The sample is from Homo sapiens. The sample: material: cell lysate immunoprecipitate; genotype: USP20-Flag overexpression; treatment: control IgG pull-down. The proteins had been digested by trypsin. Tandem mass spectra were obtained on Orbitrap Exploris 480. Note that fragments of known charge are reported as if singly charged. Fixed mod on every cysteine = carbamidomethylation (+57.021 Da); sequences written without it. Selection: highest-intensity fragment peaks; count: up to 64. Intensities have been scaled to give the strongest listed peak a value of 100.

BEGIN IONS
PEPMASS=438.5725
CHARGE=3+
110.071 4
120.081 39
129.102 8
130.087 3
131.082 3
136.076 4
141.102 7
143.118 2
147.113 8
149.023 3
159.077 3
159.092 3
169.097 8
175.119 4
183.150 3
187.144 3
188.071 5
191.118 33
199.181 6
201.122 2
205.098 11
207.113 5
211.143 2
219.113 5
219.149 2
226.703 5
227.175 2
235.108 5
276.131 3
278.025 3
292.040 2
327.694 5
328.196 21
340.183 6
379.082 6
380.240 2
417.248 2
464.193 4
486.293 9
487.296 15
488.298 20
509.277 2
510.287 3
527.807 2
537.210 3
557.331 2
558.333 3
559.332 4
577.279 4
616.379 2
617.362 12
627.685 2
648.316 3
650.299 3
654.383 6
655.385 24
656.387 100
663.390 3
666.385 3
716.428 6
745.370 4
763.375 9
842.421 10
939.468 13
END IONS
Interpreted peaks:
immonium F: 120.081
y1: 175.119
a2: 219.149
b8-NH3(2+): 417.248
y3: 464.193
y4: 577.279
y5: 648.316
y6: 745.370
y7: 842.421
y8: 939.468
First choice: VFKPPPALECR
Conf.: good
Modified residues: only the fixed ones
Precursor mass error: -0.4 ppm
Protein: Rho-associated protein kinase 1 (ROCK1, Q13464)
Location: 1252-1262
Specificity: one end was not made by the enzyme
Residues whose order the peaks leave open: V1-K3, E9-C10